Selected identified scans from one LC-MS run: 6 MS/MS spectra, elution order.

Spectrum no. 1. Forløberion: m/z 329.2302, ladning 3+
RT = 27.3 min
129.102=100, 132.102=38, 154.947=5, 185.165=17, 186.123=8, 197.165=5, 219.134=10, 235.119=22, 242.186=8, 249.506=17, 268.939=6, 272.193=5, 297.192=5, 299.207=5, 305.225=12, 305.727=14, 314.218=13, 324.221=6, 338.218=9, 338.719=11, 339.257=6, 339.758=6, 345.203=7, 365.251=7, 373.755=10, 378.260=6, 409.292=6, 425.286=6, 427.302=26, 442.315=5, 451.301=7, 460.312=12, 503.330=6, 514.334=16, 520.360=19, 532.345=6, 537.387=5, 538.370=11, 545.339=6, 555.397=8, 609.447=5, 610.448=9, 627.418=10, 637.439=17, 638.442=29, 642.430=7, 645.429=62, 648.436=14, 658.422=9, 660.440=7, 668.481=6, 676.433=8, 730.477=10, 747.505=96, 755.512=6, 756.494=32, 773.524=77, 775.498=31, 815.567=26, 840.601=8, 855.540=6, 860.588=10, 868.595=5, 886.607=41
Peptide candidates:
  VLKGKKLSL, probable
  KKLVGTKVL, outside chance
Another sequence also explains some of the peaks.
Identified fragments, assuming the first: 132.102: y(1)+, 185.165: a(2)+, 219.134: y(2)+, 299.207: int LKG, 314.218: int KGK, 378.260: y(7)-H2O++, 427.302: int LKGK, 442.315: int KGKK, 460.312: y(4)+, 627.418: y(6)-H2O+, 637.439: b(6)-NH3+, 645.429: y(6)+, 755.512: y(7)-H2O+, 756.494: y(7)-NH3+, 773.524: y(7)+, 868.595: y(8)-H2O+, 886.607: y(8)+

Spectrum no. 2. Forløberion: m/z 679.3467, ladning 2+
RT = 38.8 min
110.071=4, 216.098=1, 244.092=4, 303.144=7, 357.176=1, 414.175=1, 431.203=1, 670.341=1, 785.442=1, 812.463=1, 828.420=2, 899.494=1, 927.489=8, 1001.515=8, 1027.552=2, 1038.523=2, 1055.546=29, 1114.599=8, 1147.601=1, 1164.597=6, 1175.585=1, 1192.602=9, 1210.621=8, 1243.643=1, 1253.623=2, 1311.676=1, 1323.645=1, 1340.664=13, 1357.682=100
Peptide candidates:
  NEISERVVQHF, secure
Identified fragments: 110.071: Imm-H, 216.098: a(2)+, 244.092: b(2)+, 303.144: y(2)+, 357.176: b(3)+, 414.175: y(3)-NH3+, 431.203: y(3)+, 670.341: prec-H2O++, 785.442: y(6)+, 828.420: b(7)+, 899.494: a(8)+, 927.489: b(8)+, 1001.515: y(8)+, 1027.552: a(9)+, 1038.523: b(9)-NH3+, 1055.546: b(9)+, 1114.599: y(9)+, 1175.585: b(10)-NH3+, 1192.602: b(10)+, 1243.643: y(10)+, 1357.682: prec+

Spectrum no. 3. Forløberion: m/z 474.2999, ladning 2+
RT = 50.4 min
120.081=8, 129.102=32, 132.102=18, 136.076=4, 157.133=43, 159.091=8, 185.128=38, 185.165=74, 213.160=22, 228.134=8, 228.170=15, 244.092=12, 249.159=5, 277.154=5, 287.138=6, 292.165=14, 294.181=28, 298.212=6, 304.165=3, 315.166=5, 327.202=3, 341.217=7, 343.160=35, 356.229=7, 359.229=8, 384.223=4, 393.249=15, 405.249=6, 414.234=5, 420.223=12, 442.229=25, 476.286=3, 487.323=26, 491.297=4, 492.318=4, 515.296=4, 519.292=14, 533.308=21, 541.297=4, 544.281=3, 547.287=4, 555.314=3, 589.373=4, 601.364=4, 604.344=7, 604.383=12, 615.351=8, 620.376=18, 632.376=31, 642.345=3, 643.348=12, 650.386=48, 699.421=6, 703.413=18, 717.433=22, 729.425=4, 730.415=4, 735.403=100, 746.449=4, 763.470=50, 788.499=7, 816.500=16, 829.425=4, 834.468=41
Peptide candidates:
  LAIYKQVL, secure
Identified fragments: 132.102: y(1)+, 136.076: Imm-Y, 157.133: a(2)+, 185.128: b(2)+, 213.160: y(2)-H2O+, 298.212: b(3)+, 341.217: y(3)-H2O+, 356.229: int KQV, 359.229: y(3)+, 405.249: int IYK, 420.223: int YKQ, 476.286: int AIYK, 487.323: y(4)+, 519.292: int YKQV, 533.308: int IYKQ, 589.373: b(5)+, 650.386: y(5)+, 699.421: b(6)-H2O+, 717.433: b(6)+, 746.449: y(6)-NH3+, 763.470: y(6)+, 788.499: a(7)+, 816.500: b(7)+

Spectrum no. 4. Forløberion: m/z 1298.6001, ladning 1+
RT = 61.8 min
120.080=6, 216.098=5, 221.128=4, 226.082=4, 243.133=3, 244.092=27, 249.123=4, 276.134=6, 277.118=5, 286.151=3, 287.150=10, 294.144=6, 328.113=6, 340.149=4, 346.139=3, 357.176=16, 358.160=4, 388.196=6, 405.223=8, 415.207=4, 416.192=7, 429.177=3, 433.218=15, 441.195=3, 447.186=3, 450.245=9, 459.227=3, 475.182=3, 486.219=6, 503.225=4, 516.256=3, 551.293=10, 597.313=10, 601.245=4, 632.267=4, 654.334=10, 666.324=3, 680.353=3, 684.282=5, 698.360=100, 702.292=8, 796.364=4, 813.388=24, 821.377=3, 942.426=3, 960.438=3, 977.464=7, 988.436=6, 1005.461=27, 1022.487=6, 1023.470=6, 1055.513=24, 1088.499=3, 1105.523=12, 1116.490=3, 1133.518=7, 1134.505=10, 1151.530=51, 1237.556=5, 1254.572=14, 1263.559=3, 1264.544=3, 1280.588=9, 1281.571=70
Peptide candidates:
  NEIEDTFRQF, secure
Identified fragments: 120.080: Imm-F, 216.098: a(2)+, 221.128: int TF-CO, 243.133: int EI, 244.092: b(2)+, 249.123: int TF, 276.134: y(2)-H2O+, 294.144: y(2)+, 340.149: int IED-H2O, 357.176: b(3)+, 358.160: int IED, 405.223: int TFR, 450.245: y(3)+, 486.219: b(4)+, 597.313: y(4)+, 601.245: b(5)+, 680.353: y(5)-H2O+, 684.282: b(6)-H2O+, 698.360: y(5)+, 702.292: b(6)+, 796.364: y(6)-NH3+, 813.388: y(6)+, 942.426: y(7)+, 977.464: a(8)+, 988.436: b(8)-NH3+, 1005.461: b(8)+, 1055.513: y(8)+, 1105.523: a(9)+, 1116.490: b(9)-NH3+, 1133.518: b(9)+, 1280.588: prec-H2O+, 1281.571: prec-NH3+

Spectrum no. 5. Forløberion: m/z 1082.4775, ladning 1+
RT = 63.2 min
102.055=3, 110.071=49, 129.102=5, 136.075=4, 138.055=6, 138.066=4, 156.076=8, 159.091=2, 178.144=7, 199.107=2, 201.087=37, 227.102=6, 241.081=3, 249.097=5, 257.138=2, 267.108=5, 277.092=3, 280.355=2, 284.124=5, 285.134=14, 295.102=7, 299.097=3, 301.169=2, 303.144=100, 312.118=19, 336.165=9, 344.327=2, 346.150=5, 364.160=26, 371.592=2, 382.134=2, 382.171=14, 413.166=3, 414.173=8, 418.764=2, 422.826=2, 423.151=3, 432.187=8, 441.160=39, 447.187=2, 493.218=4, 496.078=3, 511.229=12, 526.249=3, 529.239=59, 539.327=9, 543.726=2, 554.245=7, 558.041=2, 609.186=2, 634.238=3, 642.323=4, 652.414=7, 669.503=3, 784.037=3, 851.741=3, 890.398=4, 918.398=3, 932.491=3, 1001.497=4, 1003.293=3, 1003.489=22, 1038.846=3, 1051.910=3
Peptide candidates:
  [-17.0265]-QEAEIPEHF, secure
Identified fragments: 102.055: Imm-E, 110.071: Imm-H, 199.107: int PE-CO, 201.087: int EA, 227.102: int PE, 241.081: b(2)+, 249.097: int EH-H2O, 267.108: int EH, 284.124: a(3)+, 285.134: y(2)-H2O+, 303.144: y(2)+, 312.118: b(3)+, 346.150: int PEH-H2O, 364.160: int PEH, 413.166: a(4)+, 414.173: y(3)-H2O+, 423.151: b(4)-H2O+, 432.187: y(3)+, 441.160: b(4)+, 511.229: y(4)-H2O+, 526.249: a(5)+, 529.239: y(4)+, 554.245: b(5)+, 642.323: y(5)+

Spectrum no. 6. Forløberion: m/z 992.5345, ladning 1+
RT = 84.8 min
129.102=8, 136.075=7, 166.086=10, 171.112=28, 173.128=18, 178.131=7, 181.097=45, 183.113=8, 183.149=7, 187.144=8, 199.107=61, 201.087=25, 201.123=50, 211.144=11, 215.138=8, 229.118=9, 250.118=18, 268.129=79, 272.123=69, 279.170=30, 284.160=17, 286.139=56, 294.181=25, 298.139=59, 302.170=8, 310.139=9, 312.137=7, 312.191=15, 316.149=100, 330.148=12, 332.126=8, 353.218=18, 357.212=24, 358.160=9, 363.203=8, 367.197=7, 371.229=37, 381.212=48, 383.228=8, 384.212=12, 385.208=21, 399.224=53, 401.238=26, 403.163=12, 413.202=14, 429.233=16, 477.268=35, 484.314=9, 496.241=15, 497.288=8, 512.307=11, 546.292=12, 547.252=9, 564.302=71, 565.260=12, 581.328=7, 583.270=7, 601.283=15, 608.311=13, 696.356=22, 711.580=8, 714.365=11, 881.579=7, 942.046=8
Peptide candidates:
  LSDLPTSLF, secure
Identified fragments: 166.086: y(1)+, 173.128: a(2)+, 201.123: b(2)+, 268.129: int PTS-H2O, 279.170: y(2)+, 284.160: int TSL-H2O, 286.139: int PTS, 294.181: int LPT-H2O, 302.170: int TSL, 312.191: int LPT, 316.149: b(3)+, 399.224: int LPTS, 401.238: a(4)+, 413.202: int SDLP, 429.233: b(4)+, 546.292: y(5)-H2O+, 564.302: y(5)+, 696.356: b(7)-H2O+, 714.365: b(7)+

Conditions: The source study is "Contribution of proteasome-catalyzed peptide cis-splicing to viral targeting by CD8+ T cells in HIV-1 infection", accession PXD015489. Sampled organism(s): Homo sapiens. The study asks whether proteasome-catalyzed peptide cis-splicing generates HLA class I-bound HIV-1 epitopes on infected cells. HLA-I peptides were immunoprecipitated from HIV-1-infected and uninfected human cell lines (C8166 T cells and CD4.221 single HLA allele transfectants) and sequenced de novo by LC-MS/MS to find spliced viral peptides. Sample conditions: strain: C8166; material: T cell line cells; treatment: uninfected; extract: HLA class I-bound peptides (W6/32 immunoprecipitation). The experiment did not involve protease digestion of the sample. For these measurements the instrument was Orbitrap Fusion Lumos.